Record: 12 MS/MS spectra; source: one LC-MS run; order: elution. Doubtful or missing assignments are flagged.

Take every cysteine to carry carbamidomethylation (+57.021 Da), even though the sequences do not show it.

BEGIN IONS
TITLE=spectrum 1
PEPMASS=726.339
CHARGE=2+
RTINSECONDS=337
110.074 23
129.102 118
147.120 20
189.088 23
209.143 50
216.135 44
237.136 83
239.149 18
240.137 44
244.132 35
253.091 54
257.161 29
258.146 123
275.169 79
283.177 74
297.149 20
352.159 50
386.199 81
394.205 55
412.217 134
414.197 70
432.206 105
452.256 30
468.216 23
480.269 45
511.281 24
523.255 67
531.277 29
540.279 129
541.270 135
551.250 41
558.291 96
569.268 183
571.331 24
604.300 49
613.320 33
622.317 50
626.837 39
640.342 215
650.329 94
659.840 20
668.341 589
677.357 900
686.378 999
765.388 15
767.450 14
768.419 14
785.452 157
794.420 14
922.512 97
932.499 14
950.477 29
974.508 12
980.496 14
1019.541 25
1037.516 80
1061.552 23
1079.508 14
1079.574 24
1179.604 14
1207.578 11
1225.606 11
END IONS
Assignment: not identified

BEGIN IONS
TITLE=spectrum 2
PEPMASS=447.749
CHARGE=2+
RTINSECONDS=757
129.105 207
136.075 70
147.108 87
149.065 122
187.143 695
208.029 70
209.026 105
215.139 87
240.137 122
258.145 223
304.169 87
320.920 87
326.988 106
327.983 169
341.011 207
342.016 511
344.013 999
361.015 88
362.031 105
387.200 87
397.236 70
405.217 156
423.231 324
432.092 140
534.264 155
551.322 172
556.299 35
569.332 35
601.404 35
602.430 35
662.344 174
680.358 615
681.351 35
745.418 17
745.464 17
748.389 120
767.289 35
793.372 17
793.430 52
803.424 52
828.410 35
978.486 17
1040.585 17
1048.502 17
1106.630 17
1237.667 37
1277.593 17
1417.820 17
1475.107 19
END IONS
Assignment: TIEKFEK (highly likely, 90%)
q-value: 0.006
Marked peaks: a2 at 187.143, y5 at 680.358, y3 at 423.231, y2-H2O at 258.145, y5-H2O at 662.344, y4 at 551.322, y3-H2O at 405.217, b6 at 748.389, b2 at 215.139, y6 at 793.430

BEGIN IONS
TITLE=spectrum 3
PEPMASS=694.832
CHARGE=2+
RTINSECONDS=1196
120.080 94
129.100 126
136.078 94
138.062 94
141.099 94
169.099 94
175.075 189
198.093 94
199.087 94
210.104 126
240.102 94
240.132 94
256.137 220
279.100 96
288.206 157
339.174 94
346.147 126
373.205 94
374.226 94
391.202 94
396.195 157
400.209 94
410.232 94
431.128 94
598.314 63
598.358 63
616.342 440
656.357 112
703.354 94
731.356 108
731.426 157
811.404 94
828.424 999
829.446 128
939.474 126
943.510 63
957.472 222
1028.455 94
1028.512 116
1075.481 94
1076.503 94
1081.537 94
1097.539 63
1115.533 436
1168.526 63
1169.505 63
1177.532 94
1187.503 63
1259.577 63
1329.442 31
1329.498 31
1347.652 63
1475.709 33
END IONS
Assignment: not identified

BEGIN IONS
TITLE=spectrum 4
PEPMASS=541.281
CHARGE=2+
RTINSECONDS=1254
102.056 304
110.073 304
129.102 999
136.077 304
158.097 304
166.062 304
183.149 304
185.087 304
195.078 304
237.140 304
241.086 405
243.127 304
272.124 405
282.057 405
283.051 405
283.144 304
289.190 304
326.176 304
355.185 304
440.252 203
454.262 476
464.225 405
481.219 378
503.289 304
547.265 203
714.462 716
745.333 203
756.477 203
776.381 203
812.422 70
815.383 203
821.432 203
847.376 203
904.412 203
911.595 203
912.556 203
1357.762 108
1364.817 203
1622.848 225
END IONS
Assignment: no confident match

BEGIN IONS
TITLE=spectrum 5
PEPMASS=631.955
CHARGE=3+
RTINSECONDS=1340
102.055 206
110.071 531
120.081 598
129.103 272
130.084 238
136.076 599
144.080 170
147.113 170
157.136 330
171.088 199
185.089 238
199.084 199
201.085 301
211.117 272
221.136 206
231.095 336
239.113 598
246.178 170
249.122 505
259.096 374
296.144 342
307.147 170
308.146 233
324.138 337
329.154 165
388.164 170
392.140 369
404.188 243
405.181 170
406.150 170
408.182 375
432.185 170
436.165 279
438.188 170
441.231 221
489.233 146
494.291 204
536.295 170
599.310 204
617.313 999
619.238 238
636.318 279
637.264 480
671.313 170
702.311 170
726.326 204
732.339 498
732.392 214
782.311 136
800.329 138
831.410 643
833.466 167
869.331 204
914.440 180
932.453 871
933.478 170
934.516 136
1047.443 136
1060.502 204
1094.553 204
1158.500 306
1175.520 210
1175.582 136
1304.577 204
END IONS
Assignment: IAEEFEDQTVDGRPCK (highly likely, 90%)
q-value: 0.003
Marked peaks: y5 at 617.313, y8 at 932.453, y7 at 831.410, imm F at 120.081, y6 at 732.339, internal FED at 392.140, y10-NH3 at 1158.500, y3 at 404.188, y1-NH3 at 130.084, imm E at 102.055, y9 at 1060.502, y12^2 at 726.326, y11 at 1304.577, y8-H2O at 914.440, y1 at 147.113, internal DGR at 329.154

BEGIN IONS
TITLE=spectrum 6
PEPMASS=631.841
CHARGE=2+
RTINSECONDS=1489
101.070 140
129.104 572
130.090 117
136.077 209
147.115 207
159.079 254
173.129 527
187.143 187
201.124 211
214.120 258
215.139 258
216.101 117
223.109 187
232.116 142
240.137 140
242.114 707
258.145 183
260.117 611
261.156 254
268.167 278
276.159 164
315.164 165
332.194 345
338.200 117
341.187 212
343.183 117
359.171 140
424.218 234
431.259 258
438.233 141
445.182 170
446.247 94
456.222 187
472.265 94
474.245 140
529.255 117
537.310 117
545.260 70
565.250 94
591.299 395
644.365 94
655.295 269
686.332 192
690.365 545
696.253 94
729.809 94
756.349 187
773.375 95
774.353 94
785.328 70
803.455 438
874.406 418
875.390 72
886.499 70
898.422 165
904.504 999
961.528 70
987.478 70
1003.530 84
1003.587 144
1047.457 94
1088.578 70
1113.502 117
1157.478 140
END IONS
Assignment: no confident match

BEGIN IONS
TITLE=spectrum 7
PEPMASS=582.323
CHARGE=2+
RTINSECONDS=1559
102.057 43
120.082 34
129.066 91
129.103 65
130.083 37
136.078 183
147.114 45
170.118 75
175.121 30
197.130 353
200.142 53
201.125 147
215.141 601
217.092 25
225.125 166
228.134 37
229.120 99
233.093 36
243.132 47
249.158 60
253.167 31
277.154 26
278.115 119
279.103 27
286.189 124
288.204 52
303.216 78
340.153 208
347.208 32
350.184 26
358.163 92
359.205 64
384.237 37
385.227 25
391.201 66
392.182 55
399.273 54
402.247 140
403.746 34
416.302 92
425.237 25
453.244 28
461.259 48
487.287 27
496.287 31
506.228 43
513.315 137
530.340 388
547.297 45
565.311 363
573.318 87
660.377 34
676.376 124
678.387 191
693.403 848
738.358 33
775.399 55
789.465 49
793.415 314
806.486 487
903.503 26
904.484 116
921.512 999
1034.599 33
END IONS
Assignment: ELDLYNLKR (more likely than not, 75%)
Marked peaks: y7 at 921.512, y5 at 693.403, a2 at 215.141, y6 at 806.486, y4 at 530.340, b3-H2O at 340.153, imm Y at 136.078, b2-H2O at 225.125, y4-NH3 at 513.315, y5-NH3 at 676.376, y2-NH3 at 286.189, internal YN at 278.115, y7-NH3 at 904.484, internal LD at 229.120, b3 at 358.163, y3 at 416.302, precursor-H2O^2 at 573.318, y2 at 303.216, internal LY-CO at 249.158, internal DLY at 392.182, y3-NH3 at 399.273, y6-NH3 at 789.465, y7^2 at 461.259, b2 at 243.132, a1 at 102.057, internal NL at 228.134, y6^2 at 403.746, y8 at 1034.599, y5^2 at 347.208, y1 at 175.121, y7-H2O at 903.503, internal LY at 277.154

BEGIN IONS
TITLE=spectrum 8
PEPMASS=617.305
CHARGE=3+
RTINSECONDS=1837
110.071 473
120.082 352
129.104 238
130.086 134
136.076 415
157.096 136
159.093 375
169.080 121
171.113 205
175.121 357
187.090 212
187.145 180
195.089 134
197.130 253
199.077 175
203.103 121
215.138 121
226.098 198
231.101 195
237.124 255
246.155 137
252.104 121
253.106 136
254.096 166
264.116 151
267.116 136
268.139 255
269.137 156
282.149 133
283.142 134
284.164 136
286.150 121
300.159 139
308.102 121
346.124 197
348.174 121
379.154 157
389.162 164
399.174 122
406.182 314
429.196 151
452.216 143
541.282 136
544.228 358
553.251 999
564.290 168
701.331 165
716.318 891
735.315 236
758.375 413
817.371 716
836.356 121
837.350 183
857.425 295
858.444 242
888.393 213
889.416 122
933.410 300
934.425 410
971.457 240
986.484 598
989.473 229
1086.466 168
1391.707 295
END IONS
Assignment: no reliable match

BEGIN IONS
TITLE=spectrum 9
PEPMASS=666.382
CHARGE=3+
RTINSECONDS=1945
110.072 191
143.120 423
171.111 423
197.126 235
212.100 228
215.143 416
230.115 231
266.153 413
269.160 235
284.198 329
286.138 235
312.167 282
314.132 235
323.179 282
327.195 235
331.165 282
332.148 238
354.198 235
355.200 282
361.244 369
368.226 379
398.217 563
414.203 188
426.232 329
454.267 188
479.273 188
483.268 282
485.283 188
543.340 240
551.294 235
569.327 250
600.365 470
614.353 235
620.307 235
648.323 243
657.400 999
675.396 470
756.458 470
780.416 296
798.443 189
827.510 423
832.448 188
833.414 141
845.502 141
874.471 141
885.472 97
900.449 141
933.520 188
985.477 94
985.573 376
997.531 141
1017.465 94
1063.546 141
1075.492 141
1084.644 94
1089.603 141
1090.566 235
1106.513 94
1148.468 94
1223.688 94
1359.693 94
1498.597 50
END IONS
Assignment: unidentified

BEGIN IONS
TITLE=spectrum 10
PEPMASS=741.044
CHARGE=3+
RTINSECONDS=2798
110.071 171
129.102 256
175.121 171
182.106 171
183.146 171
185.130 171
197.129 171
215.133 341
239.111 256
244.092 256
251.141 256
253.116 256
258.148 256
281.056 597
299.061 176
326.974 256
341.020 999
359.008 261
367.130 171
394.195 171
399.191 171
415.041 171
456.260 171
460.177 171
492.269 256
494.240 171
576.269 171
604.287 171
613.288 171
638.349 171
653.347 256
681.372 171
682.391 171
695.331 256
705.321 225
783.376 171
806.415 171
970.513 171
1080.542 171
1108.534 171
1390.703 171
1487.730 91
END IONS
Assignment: unknown

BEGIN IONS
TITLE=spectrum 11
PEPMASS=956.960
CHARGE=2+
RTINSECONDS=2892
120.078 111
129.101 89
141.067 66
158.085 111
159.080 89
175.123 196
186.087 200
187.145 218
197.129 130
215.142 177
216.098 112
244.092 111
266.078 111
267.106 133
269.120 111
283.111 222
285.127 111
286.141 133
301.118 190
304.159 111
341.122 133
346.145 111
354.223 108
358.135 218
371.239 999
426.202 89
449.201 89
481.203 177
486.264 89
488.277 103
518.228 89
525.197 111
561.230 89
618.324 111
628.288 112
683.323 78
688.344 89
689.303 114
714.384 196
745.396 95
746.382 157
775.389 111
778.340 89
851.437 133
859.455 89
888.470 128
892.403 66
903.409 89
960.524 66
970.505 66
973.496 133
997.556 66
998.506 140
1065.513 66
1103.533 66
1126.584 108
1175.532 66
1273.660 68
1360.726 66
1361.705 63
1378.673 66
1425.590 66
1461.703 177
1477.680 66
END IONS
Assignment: not identified

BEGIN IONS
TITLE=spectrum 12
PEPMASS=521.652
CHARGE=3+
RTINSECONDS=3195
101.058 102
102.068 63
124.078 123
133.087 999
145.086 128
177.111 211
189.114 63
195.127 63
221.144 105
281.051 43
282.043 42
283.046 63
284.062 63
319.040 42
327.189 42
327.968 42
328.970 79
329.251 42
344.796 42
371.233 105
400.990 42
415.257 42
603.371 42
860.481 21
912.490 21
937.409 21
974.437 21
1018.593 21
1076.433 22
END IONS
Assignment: no confident match

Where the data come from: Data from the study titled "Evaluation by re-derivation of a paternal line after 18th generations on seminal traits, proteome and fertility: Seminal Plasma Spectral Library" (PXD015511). Taxonomy: Oryctolagus cuniculus. Recorded for this sample: strain: paternal line R; material: seminal plasma; extract: 1D SDS-PAGE gel slices, in-gel trypsin digest. Enzyme: trypsin. Data acquired on TripleTOF 5600.